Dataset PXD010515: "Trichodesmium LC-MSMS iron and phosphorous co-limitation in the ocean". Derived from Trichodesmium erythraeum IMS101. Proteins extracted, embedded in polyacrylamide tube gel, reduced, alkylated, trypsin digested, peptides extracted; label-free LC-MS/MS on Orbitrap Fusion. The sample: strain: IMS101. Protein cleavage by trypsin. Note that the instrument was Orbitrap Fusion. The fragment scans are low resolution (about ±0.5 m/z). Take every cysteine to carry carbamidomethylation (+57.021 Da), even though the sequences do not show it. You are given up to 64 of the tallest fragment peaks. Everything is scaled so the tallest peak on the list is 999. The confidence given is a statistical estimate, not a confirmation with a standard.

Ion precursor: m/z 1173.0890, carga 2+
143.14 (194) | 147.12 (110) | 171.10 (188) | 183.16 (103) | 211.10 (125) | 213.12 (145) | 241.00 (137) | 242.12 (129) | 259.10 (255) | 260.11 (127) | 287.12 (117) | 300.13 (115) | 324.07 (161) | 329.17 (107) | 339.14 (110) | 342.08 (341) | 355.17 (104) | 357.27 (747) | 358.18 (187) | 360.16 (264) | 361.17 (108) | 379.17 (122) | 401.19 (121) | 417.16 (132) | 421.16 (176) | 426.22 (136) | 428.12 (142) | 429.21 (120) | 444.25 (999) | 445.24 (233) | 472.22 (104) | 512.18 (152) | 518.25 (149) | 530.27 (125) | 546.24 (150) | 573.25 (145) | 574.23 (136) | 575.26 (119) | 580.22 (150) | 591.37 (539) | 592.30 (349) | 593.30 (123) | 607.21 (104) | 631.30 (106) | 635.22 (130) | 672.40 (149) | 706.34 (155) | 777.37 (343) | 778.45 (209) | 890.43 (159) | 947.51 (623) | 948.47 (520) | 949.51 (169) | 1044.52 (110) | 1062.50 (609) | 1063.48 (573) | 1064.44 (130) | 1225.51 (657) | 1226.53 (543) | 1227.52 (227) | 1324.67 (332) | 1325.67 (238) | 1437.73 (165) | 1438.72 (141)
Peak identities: 147.12: y_1 +K, 357.27: y_3 +PL, 444.25: y_4 +S, 591.37: y_5 +F, 777.37: y_6 +W, 947.51: y_8 +GL, 1062.50: y_9 +N[+0.9840], 1225.51: y_10 +Y, 1324.67: y_11 +V, 1437.73: y_12 +L, 171.10: b_2 +GI, 300.13: b_3 +E, 429.21: b_4 +E, 530.27: b_5 +T, 339.14: y_3-H2O, 426.22: y_4-H2O, 573.25: y_5-H2O, 1044.52: y_9-H2O, 512.18: b_5-H2O, 143.14: a_2, 401.19: a_4, 890.43: y_7 or b_8-H2O, 358.18: y_3 13C, 445.24: y_4 13C, 778.45: y_6 13C, 1226.53: y_10 13C, 1325.67: y_11 13C, 1438.72: y_12 13C
Best candidate: GIEETYSQLVYN[+0.9840]GLWFSPLK
Probability: 0.95
Calculated monoisotopic mass: 2344.1627 Da
Precursor mass error: +0.3 ppm
Share of listed intensity explained: 57%
Bonds covered: 14 of 19
Species: Trichodesmium erythraeum